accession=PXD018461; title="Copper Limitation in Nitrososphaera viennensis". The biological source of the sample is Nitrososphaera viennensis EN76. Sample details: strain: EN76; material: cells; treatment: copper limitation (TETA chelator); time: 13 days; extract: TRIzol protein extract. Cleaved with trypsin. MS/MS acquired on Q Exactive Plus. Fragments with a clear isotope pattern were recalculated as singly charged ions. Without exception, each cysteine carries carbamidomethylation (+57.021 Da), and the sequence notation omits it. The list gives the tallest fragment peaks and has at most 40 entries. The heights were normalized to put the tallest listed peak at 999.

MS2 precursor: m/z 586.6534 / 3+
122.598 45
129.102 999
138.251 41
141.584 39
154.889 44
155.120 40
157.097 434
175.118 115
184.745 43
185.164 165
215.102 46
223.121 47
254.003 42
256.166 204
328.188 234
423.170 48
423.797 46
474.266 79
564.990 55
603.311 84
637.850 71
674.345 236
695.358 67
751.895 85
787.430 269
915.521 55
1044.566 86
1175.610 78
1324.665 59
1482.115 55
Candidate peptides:
1. GVVLDVMEKLAEEGIR [99%]
Chemical formula: C76H132N20O25S
Calculated mass: 1756.9393 Da
Intensity explained: 80%
Backbone bonds with an ion: 12 of 15
Taxon: Nitrososphaera viennensis
Neutral mass: 1756.938 Da
Peak assignments: 129.10 a_2, 157.10 b_2, 175.12 y_1, 215.10 int(DV), 256.17 b_3, 328.19 int(VLD), 474.27 y_4, 603.31 y_5, 637.85 y_11^2, 674.35 y_6, 695.36 y_12^2, 751.90 y_13^2, 787.43 y_7, 915.52 y_8, 1044.57 y_9, 1175.61 y_10